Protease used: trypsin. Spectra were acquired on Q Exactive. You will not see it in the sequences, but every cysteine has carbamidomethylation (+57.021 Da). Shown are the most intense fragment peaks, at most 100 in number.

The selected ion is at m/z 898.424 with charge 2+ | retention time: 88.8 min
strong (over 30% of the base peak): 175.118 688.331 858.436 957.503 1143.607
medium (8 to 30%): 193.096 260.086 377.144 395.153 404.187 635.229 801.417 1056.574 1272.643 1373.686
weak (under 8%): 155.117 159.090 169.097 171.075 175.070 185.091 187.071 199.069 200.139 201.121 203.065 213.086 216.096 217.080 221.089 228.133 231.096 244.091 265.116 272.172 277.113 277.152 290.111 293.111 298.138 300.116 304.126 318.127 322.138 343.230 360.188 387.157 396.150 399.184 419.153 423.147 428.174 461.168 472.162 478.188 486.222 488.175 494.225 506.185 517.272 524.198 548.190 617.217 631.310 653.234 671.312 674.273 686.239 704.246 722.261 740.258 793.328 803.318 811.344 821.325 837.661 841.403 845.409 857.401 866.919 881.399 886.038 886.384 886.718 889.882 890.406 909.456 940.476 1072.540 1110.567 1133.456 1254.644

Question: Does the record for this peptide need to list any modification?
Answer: No, nothing to report.

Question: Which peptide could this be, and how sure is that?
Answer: {"SDGYTESVVGLGNINDR": 0.99}

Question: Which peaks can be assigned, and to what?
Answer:
858.436,y8
957.503,y9
688.331,y6
1143.607,y11
175.118,y1
1373.686,y13
1272.643,y12
1056.574,y10
260.086,b3
395.153,a4
801.417,y7
404.187,y3
635.229,b6-H2O
193.096,GY-CO internal
506.185,b5-H2O
631.310,y5
722.261,b7-H2O
821.325,b8-H2O
231.096,TE internal
841.403,y8-NH3
265.116,YT internal
203.065,b2
300.116,TES-H2O internal
322.138,GYT internal
304.126,GYT-H2O internal
517.272,y4
1254.644,y12-H2O
740.258,b7
423.147,b4
228.133,NI internal
653.234,b6
213.086,TE-H2O internal
217.080,ES internal
524.198,b5
671.312,y6-NH3
940.476,y9-NH3
318.127,TES internal
199.069,ES-H2O internal
387.157,y3-NH3
221.089,GY internal
175.070,a2
200.139,NI-CO internal